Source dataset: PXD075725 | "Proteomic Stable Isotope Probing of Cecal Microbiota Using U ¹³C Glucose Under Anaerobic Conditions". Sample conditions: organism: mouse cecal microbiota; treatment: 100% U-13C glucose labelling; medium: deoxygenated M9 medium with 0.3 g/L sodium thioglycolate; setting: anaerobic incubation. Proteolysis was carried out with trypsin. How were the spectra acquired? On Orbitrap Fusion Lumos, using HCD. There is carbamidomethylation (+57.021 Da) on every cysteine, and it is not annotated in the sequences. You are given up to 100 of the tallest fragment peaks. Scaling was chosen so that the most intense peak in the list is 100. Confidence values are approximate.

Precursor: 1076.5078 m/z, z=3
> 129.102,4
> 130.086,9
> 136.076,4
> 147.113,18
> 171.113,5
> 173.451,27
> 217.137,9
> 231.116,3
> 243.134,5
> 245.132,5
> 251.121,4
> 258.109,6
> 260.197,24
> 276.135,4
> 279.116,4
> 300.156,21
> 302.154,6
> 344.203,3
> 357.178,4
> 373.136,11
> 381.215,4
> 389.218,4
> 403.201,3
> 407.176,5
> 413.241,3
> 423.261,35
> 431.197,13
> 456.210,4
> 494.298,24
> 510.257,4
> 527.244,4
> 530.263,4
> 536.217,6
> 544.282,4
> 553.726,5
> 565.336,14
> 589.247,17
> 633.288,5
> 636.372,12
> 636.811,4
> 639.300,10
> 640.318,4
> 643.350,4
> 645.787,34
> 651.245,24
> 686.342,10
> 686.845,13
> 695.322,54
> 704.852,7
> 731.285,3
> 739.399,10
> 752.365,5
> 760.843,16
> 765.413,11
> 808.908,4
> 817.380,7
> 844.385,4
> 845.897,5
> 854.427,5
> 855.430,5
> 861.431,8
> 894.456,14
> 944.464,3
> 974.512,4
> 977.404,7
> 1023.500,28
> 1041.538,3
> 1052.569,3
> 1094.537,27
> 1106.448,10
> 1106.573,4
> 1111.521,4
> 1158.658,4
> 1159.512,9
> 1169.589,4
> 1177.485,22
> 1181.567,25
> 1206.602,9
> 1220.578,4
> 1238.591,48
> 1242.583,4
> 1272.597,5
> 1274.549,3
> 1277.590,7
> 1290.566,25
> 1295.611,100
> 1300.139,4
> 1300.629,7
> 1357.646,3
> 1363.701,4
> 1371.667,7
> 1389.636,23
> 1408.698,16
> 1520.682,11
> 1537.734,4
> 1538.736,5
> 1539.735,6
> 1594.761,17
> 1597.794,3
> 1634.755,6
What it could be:
- MFQEDPQTEAIVMIGEIGGSAEEEAAAYIK - firm, 99%
Chemical formula: C140H219N33O50S2
Calculated monoisotopic mass: 3226.5050 Da
Mass error: -1.1 ppm
Share of listed intensity explained: 67%
Bonds covered: 26 of 29
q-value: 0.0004
Assignments: y13+ = 1295.611 | y12+ = 1238.591 | y3+ = 423.261 | y9+ = 1023.500 | y10+ = 1094.537 | b11+ = 1290.566 | y11+ = 1181.567 | y4+ = 494.298 | y2+ = 260.197 | b5+ = 651.245 | b12+ = 1389.636 | b10+ = 1177.485 | internal IGE = 300.156 | y1+ = 147.113 | y16+ = 1594.761 | y14+ = 1408.698 | y5+ = 565.336 | y8+ = 894.456 | internal MIGE = 431.197 | y6+ = 636.372 | y7+ = 765.413 | b13+ = 1520.682 | internal QED = 373.136 | b9+ = 1106.448 | y13-H2O++ = 639.300 | y1-NH3+ = 130.086 | internal MI-CO = 217.137 | y14++ = 704.852 | b8+ = 977.404 | y13-H2O+ = 1277.590 | internal MIG = 302.154 | internal QE = 258.109 | b4+ = 536.217 | y29-H2O++ = 1539.735 | internal MI = 245.132 | internal IG = 171.113 | internal EI = 243.134 | b3+ = 407.176 | y15+ M+1 = 1538.736 | y17++ = 854.427 | y1-H2O+ = 129.102 | internal PQTEA = 527.244 | b2+ = 279.116 | y15+ = 1537.734 | internal GEIG = 357.178 | y12-H2O+ = 1220.578 | internal FQ = 276.135 | a2+ = 251.121 | internal PQTE = 456.210 | Imm-Y = 136.076 | internal VM = 231.116 | internal IVM = 344.203 | internal EAIV = 413.241